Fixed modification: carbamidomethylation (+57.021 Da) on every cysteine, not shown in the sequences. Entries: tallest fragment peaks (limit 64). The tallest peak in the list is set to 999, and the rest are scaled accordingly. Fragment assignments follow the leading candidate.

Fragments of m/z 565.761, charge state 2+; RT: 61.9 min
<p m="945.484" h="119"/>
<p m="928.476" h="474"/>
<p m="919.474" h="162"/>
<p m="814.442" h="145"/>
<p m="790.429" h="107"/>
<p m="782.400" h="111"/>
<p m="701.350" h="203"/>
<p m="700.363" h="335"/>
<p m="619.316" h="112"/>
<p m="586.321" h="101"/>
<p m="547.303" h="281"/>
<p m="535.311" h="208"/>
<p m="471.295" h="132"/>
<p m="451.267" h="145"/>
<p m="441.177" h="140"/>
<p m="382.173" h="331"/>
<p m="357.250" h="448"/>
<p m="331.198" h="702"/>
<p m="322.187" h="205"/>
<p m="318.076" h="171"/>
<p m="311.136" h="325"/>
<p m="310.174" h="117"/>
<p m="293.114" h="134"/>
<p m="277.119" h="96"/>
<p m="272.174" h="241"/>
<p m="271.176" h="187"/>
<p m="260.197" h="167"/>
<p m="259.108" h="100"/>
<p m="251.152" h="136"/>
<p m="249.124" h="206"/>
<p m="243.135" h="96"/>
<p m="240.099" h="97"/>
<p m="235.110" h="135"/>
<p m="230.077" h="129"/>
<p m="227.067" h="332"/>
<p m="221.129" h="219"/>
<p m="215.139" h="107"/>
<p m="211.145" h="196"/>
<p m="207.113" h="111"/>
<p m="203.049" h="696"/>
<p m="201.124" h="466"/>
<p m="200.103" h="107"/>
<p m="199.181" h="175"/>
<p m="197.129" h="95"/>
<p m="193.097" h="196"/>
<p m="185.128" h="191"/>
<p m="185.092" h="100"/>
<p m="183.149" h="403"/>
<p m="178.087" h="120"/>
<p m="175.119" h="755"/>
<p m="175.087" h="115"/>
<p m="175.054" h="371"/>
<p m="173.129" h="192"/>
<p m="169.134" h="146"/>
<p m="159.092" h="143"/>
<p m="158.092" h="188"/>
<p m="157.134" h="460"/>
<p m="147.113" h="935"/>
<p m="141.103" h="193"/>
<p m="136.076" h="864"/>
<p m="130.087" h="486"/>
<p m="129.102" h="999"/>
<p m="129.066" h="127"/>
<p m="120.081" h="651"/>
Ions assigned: 147.113 y1; 260.197 y2; 357.250 y3; 471.295 y4; 586.321 y5; 700.363 y6; 928.476 y8; 203.049 b1; 318.076 b2; 129.102 y1-18; 130.087 y1-17; 175.054 a1
Sequence: [Acetyl]-CDINDNPIK
Assignment confidence: 0.99
Formula: C46H75N13O18S
Calculated monoisotopic mass: 1129.5074 Da
Share of listed intensity explained: 31%
Bond coverage: 8 of 8
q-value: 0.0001
Observed mass: 1129.507 Da
Stretches of unproven order: none

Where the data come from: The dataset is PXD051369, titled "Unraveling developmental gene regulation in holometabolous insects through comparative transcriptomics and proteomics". Sampled organism(s): Bombyx mori. Sample conditions: material: whole animal; time: egg, freshly laid (white); stage: egg. The protease used was trypsin. For these measurements the instrument was Orbitrap Exploris 480 and fragmentation was done by HCD.